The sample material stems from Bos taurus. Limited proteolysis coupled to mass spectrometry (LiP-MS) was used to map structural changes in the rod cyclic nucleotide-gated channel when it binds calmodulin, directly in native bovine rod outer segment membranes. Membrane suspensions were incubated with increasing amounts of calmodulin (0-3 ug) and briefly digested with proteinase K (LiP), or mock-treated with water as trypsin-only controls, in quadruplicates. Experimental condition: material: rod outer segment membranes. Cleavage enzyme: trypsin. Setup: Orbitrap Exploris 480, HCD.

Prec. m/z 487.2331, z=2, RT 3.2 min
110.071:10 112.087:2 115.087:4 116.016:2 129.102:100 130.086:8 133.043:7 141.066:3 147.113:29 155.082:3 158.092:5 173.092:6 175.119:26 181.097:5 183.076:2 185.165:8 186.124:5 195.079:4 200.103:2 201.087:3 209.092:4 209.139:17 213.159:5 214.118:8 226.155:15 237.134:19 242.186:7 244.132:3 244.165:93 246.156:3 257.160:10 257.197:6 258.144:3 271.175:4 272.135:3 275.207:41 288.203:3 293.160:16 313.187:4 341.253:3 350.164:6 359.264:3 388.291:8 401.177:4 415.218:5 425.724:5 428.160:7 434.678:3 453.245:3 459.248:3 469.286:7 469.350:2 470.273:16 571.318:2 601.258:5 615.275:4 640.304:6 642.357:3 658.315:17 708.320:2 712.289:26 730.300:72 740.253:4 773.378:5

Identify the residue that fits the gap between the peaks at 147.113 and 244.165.
The interval measures 97.052 and matches proline (P), residue mass 97.053.

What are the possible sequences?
{"EAEERDPK": 0.98}

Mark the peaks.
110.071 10 ?
112.087 2 Imm-R-NH3
115.087 4 ?
116.016 2 ?
129.102 100 y1-H2O+
130.086 8 y1-NH3+
133.043 7 ?
141.066 3 ?
147.113 29 y1+
155.082 3 ?
158.092 5 ?
173.092 6 a2+
175.119 26 ?
181.097 5 ?
183.076 2 b2-H2O+
185.165 8 ?
186.124 5 ?
195.079 4 ?
200.103 2 ?
201.087 3 b2+
209.092 4 ?
209.139 17 ?
213.159 5 ?
214.118 8 ?
226.155 15 y2-H2O+
237.134 19 ?
242.186 7 ?
244.132 3 ?
244.165 93 y2+
246.156 3 ?
257.160 10 ?
257.197 6 ?
258.144 3 ?
271.175 4 ?
272.135 3 ?
275.207 41 ?
288.203 3 ?
293.160 16 ?
313.187 4 ?
341.253 3 ?
350.164 6 ?
359.264 3 ?
388.291 8 ?
401.177 4 ERD internal
415.218 5 ?
425.724 5 ?
428.160 7 ?
434.678 3 ?
453.245 3 ?
459.248 3 ?
469.286 7 ?
469.350 2 ?
470.273 16 ?
571.318 2 ?
601.258 5 ?
615.275 4 b5+
640.304 6 ?
642.357 3 ?
658.315 17 ?
708.320 2 ?
712.289 26 b6-H2O+
730.300 72 b6+
740.253 4 ?
773.378 5 y6+

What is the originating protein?
Golgi apparatus protein 1 (GLG1, A0AAA9SE43), residues 311 to 318.

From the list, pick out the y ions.
y1, y2 and y6.